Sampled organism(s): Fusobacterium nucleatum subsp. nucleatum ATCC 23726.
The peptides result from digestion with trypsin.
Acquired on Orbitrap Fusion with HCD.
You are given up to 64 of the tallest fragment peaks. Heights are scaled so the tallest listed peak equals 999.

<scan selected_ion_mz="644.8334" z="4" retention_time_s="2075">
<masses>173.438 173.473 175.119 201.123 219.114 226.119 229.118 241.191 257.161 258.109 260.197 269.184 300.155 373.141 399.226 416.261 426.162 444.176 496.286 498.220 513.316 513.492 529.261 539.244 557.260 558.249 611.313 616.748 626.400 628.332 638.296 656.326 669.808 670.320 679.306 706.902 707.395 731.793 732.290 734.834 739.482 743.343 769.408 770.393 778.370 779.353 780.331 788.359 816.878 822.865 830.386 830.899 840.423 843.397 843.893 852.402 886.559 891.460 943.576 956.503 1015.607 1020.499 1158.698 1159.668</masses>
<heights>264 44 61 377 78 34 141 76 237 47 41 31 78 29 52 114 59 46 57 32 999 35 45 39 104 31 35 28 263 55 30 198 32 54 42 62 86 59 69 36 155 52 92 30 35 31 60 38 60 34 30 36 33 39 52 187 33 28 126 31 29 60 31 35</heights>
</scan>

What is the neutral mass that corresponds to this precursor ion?
2575.304 Da [(m/z − 1.00728) × 4].

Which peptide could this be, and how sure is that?
- AGEADLVIAGGTESM(ox)SGAGFILPGAIR [0.99]

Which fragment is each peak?
175.119 -> y1+, 201.123 -> int DL-CO, 226.119 -> int PGA, 229.118 -> int DL, 257.161 -> y5++, 258.109 -> b3+, 300.155 -> int ADL, 399.226 -> int ADLV, 416.261 -> y4+, 426.162 -> b5-H2O+, 444.176 -> b5+, 496.286 -> y5-NH3+, 513.316 -> y5+, 529.261 -> a6+, 539.244 -> b6-H2O+, 557.260 -> b6+, 626.400 -> y6+, 628.332 -> a7+, 656.326 -> b7+, 739.482 -> y7+, 769.408 -> b8+, 840.423 -> y17++, 886.559 -> y8+, 943.576 -> y9+

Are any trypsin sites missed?
Missed sites: 0.

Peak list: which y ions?
y1, y4, y5, y6, y7, y8, y9 and y17.

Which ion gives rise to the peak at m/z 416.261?
That peak, m/z 416.261, is y4+: the last 4 residues (GAIR), charge 1+.